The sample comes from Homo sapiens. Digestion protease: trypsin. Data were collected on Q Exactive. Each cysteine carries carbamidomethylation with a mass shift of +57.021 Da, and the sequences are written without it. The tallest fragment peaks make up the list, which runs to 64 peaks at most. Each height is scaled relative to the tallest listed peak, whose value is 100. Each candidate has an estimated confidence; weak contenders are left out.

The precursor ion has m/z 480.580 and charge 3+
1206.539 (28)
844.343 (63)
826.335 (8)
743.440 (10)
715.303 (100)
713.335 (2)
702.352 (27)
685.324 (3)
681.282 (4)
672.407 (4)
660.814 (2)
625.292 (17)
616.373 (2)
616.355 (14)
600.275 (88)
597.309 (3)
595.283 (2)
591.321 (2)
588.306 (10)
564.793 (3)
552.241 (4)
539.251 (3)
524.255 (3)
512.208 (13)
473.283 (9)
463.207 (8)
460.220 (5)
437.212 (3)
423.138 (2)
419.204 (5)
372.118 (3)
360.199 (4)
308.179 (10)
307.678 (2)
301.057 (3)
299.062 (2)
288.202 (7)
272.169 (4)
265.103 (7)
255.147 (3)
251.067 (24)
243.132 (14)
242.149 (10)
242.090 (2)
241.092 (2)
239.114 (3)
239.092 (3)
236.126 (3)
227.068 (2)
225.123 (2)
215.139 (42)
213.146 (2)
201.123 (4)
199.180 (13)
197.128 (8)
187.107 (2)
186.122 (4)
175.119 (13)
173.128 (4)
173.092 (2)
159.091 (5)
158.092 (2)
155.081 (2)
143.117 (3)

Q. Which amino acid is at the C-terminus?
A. Arginine (R)

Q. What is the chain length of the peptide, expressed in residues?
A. Length: 13 residues.

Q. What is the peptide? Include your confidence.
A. THGSEIINDLQGR (prob. 0.99)

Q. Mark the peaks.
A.
- y1-NH3, 158.092
- y1, 175.119
- b2, 239.114
- y3, 360.199
- y4, 473.283
- b5, 512.208
- y5, 588.306
- b6, 625.292
- y6-NH3, 685.324
- y6, 702.352

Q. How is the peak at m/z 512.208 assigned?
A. m/z 512.208, ion b5, the first 5 residues (THGSE), charge 1+.